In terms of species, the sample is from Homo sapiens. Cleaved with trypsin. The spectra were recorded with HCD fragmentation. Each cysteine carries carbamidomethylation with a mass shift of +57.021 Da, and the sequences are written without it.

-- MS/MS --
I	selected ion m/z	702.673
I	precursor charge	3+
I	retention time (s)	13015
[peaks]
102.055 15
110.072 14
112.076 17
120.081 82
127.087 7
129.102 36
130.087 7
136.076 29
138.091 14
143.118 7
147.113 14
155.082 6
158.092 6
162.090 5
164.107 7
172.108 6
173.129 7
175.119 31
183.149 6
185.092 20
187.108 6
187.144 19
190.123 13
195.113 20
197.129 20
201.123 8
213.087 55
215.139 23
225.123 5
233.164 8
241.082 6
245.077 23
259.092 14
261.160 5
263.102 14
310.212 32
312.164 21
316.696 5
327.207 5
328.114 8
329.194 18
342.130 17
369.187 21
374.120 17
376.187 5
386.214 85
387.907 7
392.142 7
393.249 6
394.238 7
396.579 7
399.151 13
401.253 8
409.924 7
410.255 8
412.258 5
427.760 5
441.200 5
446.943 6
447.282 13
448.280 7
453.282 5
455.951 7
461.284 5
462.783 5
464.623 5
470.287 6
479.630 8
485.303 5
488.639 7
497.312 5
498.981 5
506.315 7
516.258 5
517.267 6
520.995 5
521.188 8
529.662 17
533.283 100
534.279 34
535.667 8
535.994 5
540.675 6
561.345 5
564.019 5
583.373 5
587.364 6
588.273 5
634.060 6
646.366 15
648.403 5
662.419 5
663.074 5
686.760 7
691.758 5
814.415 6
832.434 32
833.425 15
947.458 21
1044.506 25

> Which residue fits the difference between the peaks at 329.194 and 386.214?
The observed gap, 57.020, agrees with the residue mass of glycine (G), 57.021.

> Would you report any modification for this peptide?
No modifications to list.

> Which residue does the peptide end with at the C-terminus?
Arginine, R.

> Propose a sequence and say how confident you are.
LTIFDEEVDPDEGLFGPGR 0.99

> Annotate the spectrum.
102.055 (E immonium), 120.081 (F immonium), 127.087 (int(GP-CO)), 155.082 (int(GP)), 158.092 (y1-NH3), 175.119 (y1), 185.092 (int(DP-CO)), 187.144 (a2), 197.129 (b2-H2O), 213.087 (int(DP)), 215.139 (b2), 233.164 (int(IF-CO)), 241.082 (int(EE-H2O)), 245.077 (int(DE)), 259.092 (int(EE)), 261.160 (int(IF)), 263.102 (int(FD)), 310.212 (b3-H2O), 312.164 (y3-NH3), 328.114 (int(DPD)), 329.194 (y3), 342.130 (int(PDE)), 369.187 (y4-NH3), 374.120 (int(DEE)), 376.187 (int(IFD)), 386.214 (y4), 392.142 (int(FDE)), 399.151 (int(PDEG)), 441.200 (int(EVDP)), 516.258 (y5-NH3), 521.188 (int(FDEE)), 533.283 (y5), 646.366 (y6), 814.415 (y8-H2O), 832.434 (y8), 947.458 (b8), 1044.506 (y10)